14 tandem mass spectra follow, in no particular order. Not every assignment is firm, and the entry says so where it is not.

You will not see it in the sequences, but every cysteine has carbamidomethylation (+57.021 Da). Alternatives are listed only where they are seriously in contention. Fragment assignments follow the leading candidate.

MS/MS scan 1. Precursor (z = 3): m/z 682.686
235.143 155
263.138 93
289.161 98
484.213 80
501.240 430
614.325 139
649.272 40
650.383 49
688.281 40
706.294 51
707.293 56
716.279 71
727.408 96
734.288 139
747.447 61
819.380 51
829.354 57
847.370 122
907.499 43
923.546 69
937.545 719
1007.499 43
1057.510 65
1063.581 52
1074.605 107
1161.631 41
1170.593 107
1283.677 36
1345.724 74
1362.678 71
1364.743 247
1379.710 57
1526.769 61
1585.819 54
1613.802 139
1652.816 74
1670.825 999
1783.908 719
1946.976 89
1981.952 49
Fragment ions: no ion series assigned
Match: not identified

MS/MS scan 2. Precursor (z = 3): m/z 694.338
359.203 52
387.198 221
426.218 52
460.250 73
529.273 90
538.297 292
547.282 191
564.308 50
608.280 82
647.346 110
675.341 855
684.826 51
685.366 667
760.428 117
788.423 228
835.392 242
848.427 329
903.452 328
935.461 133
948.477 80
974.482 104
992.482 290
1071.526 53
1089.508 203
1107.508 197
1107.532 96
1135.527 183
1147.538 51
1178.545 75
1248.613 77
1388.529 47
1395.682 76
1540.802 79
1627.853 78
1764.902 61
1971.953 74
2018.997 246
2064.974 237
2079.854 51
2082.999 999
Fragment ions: 675.341 = y5, 788.423 = y6, 903.452 = y7, 1178.545 = b10
Match: QIVNFLDCSTDLEEIER
Chance of being right: 50%

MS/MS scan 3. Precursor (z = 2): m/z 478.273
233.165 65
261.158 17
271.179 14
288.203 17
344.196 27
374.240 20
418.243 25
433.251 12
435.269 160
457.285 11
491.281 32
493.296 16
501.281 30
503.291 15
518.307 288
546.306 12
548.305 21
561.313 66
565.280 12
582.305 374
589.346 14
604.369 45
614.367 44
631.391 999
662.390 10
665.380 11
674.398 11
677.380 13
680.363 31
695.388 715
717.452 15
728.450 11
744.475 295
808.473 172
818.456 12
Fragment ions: no ion series assigned
Match: not identified

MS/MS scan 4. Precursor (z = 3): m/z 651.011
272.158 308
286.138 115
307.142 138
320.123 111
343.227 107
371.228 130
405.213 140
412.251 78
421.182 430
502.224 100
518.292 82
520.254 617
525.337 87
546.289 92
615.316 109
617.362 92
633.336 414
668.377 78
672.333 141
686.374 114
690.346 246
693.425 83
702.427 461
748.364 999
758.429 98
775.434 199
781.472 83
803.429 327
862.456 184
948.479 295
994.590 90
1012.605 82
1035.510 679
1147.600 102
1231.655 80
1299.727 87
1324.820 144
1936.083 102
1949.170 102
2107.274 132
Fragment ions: no ion series assigned
Match: not identified

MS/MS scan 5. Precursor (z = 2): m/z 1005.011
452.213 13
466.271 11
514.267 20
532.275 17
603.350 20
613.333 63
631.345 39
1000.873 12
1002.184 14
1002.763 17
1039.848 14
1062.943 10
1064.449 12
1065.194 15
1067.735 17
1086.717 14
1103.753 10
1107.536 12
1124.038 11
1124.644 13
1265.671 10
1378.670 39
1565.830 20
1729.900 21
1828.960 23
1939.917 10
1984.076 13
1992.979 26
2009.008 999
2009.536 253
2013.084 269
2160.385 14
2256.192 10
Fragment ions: no ion series assigned
Match: no reliable match

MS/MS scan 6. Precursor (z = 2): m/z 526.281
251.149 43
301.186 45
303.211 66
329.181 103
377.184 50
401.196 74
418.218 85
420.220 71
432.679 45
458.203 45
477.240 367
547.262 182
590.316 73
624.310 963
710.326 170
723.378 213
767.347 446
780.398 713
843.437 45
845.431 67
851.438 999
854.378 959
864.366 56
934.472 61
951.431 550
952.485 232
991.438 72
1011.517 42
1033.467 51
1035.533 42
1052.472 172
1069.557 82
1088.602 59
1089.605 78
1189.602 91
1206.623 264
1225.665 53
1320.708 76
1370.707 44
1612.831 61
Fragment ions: no ion series assigned
Match: no confident match

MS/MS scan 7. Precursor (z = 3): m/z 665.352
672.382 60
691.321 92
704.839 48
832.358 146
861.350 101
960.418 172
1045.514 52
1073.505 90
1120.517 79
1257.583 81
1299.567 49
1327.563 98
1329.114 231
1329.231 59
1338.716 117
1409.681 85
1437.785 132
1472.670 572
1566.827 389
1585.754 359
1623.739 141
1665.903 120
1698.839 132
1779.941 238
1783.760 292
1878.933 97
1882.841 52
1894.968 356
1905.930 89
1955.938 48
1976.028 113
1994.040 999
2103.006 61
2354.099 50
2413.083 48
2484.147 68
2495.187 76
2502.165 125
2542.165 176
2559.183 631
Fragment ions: no ion series assigned
Match: unknown

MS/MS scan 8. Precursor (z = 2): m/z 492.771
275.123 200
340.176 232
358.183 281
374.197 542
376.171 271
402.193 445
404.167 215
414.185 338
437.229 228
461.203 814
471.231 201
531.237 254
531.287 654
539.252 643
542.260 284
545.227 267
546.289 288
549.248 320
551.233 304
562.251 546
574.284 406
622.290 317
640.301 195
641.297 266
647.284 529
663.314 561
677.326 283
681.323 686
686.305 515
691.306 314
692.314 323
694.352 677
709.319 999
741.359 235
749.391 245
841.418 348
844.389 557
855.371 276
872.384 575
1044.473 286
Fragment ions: no ion series assigned
Match: unassigned

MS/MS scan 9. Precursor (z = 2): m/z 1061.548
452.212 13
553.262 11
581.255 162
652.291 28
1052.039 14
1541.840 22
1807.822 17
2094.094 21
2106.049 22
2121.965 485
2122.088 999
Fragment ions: no ion series assigned
Match: unidentified

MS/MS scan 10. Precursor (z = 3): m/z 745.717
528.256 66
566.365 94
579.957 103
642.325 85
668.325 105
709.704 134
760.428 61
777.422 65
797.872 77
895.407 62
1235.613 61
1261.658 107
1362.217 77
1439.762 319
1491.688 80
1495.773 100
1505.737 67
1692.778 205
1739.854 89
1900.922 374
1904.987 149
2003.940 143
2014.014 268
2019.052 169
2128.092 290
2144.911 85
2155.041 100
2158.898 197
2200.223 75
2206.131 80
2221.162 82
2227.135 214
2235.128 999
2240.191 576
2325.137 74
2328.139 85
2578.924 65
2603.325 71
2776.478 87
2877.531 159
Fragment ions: no ion series assigned
Match: no reliable match

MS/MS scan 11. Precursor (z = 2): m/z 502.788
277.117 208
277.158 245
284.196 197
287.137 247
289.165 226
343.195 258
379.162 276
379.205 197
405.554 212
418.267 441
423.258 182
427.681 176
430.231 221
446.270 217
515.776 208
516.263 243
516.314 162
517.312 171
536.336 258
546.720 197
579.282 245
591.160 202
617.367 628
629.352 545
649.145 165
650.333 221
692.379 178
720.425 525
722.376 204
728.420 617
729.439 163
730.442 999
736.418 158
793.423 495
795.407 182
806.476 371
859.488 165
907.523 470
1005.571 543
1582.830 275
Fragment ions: 379.205 = y3, 516.263 = y4, 629.352 = y5, 728.420 = y6, 277.158 = b2
Match: YIVLHFGR
Chance of being right: 75%

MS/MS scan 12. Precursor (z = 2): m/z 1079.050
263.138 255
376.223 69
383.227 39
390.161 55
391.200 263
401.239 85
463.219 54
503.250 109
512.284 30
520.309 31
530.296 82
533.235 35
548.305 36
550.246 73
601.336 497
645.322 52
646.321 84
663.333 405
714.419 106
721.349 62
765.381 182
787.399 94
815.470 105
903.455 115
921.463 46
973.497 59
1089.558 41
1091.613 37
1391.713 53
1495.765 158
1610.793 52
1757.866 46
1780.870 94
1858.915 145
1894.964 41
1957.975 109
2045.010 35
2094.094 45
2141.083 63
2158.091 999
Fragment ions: no ion series assigned
Match: unassigned

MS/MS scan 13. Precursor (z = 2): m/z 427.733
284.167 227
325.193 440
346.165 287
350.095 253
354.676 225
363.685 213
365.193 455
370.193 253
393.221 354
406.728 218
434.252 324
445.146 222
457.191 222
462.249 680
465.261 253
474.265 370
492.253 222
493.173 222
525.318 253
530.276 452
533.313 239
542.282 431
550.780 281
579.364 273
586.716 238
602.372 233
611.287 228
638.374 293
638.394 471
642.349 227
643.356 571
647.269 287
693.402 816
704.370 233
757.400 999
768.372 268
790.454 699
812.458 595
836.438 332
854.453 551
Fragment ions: no ion series assigned
Match: unknown

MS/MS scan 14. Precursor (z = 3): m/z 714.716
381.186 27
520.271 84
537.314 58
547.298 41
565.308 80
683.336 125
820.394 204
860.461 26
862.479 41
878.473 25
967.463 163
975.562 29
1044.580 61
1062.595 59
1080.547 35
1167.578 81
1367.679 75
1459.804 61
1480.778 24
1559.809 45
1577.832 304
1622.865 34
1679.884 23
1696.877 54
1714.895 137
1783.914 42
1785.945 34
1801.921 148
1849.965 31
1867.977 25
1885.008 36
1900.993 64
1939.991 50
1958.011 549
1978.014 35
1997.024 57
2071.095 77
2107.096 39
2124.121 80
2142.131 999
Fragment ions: no ion series assigned
Match: unknown

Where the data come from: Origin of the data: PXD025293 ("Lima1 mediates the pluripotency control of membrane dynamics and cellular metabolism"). The sample is from Mus musculus. Protein digestion was performed with trypsin. The spectra were recorded on timsTOF Pro. Note that fragments of known charge are reported as if singly charged.